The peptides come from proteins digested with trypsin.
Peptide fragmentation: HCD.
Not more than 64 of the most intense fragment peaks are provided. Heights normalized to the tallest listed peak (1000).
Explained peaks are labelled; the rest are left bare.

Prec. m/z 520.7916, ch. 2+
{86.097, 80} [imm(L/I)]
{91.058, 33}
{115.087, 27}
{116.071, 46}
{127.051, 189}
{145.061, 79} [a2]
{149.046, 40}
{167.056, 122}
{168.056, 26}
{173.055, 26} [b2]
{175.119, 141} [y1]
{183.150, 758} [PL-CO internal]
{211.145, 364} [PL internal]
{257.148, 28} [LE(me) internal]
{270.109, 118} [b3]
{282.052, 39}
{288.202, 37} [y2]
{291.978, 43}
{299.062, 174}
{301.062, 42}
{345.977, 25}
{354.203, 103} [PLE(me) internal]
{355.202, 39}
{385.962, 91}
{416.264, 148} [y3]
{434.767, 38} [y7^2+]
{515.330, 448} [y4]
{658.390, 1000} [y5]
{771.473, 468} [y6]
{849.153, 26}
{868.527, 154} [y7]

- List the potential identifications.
  GDPLE(me)VQIR (very likely)

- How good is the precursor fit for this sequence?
  The calculated m/z equals 520.7904; accordingly, the error equals +2.3 ppm.

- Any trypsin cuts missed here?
  Zero.

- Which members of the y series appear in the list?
  y1, y2, y3, y4, y5, y6 and y7.